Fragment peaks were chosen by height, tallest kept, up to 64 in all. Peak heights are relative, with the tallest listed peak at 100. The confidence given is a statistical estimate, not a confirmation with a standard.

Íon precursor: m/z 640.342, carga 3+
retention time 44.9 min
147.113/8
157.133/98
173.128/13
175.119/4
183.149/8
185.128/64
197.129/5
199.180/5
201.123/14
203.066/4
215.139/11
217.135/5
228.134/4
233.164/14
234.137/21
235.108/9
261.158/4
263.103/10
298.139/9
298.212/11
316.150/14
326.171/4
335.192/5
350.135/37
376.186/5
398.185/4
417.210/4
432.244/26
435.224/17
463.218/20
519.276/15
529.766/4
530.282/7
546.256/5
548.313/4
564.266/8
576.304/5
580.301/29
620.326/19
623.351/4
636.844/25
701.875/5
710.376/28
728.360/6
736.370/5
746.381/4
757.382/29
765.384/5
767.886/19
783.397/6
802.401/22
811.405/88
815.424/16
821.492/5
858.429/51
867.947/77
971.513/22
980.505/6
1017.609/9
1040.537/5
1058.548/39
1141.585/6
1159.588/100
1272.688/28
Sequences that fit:
1) AIISDFITSLTHTSPTSK (99%)
Modifications: none | Elemental formula: C85H139N21O29 | Calculated monoisotopic mass: 1918.0048 Da | Intensity explained: 84% | Neutral mass: 1918.004 Da
Assignments:
147.113 → y1
157.133 → a2
173.128 → internal IS-CO
185.128 → b2
197.129 → internal IT-H2O
201.123 → internal IS
203.066 → internal SD
215.139 → internal IT
233.164 → internal FI-CO
235.108 → internal DF-CO
261.158 → internal FI
263.103 → internal DF
298.139 → internal ISD-H2O
298.212 → b3
316.150 → internal ISD
335.192 → y3
350.135 → internal SDF
376.186 → internal DFI
432.244 → y4
463.218 → internal ISDF
519.276 → y5
580.301 → y11(2+)
620.326 → y6
636.844 → y12(2+)
710.376 → y13(2+)
757.382 → y7
767.886 → y14(2+)
802.401 → y15-H2O(2+)
811.405 → y15(2+)
858.429 → y8
867.947 → y16(2+)
971.513 → y9
1040.537 → y10-H2O
1058.548 → y10
1141.585 → y11-H2O
1159.588 → y11
1272.688 → y12

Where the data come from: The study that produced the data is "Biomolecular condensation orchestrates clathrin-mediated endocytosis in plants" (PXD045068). Sample organism: Arabidopsis thaliana. Conditions of this sample: strain: PSB-D; material: cell suspension culture. Cleaved with trypsin. Spectra were acquired on Q Exactive.